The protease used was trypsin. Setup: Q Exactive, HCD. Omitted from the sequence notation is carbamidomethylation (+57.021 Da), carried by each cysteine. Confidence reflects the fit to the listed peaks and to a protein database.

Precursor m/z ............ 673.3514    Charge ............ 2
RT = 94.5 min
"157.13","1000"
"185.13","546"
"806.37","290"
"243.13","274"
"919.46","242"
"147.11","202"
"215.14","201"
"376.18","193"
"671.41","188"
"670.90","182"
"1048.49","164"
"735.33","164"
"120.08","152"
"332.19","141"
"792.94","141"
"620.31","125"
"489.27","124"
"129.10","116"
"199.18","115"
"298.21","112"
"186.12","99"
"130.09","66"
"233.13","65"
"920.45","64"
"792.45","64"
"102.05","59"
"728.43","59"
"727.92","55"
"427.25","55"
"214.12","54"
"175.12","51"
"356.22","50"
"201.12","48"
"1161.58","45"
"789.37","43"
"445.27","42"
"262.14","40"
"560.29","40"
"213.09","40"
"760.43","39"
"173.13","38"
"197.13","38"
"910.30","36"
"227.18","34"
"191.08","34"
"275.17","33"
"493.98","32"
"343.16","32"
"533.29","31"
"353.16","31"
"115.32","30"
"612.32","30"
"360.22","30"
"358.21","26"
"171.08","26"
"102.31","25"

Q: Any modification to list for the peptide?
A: None to report.

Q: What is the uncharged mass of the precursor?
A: Using (m/z − 1.00728) × 2, the mass is 1344.688 Da.

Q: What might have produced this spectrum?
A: AILELADMLNDK
Reliability: 99%
Other possibilities: none

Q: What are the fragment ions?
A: 102.05 immonium E; 129.10 y1-H2O; 130.09 y1-NH3; 147.11 y1; 157.13 a2; 185.13 b2; 215.14 internal LE-CO; 243.13 internal LE; 262.14 y2; 298.21 b3; 343.16 internal LND; 356.22 internal ILE; 376.18 y3; 427.25 b4; 489.27 y4; 620.31 y5; 735.33 y6; 806.37 y7; 919.46 y8; 1048.49 y9; 1161.58 y10

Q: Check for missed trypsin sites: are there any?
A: No missed cleavages.

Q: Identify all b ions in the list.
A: b2, b3 and b4.

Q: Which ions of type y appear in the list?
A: y1, y2, y3, y4, y5, y6, y7, y8, y9 and y10.